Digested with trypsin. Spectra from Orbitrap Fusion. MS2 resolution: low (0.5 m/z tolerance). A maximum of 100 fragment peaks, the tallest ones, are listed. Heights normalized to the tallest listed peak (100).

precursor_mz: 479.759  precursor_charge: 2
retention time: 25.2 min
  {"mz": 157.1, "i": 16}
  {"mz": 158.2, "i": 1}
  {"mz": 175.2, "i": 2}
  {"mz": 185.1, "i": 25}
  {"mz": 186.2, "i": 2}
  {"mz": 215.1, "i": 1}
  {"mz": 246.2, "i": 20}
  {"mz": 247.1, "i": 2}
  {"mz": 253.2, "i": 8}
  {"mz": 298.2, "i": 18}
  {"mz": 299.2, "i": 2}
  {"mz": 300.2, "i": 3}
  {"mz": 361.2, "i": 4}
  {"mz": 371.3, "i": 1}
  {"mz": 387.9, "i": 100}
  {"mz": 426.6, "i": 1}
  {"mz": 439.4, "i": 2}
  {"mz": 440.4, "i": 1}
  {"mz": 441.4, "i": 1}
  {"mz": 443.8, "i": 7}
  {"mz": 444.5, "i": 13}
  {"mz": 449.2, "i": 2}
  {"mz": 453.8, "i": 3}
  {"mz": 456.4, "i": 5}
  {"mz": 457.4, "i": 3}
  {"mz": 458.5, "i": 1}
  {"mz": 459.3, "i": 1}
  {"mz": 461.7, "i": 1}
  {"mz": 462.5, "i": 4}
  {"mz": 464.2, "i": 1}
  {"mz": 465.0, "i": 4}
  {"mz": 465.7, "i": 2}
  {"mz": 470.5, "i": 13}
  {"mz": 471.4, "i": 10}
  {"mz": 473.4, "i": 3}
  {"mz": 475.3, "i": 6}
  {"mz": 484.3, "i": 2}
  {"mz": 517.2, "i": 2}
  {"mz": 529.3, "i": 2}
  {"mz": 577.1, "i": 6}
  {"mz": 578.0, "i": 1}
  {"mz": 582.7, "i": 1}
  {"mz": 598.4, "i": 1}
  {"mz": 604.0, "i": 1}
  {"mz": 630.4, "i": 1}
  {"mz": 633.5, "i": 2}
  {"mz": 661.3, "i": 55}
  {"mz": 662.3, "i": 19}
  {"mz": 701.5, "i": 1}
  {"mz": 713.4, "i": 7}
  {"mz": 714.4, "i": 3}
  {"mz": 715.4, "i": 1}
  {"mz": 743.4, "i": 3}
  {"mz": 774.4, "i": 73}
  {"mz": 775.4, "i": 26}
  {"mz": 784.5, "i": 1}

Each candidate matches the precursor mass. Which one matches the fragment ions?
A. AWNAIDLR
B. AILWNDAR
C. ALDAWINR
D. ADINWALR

Answer: B
b and y ions with a match: 4 for A, 14 for B, 8 for C and 4 for D.

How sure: near certain, 99%
Fragment assignments:
mz,ion
246.2,y(2)
361.2,y(3)
475.3,y(4)
661.3,y(5)
774.4,y(6)
387.9,y(6)++
444.5,y(7)++
185.1,b(2)
298.2,b(3)
713.4,b(6)
456.4,a(4)
157.1,a(2) or y(1)-H2O
470.5,p-H2O++
662.3,y(5) 13C
714.4,b(6) 13C
775.4,y(6) 13C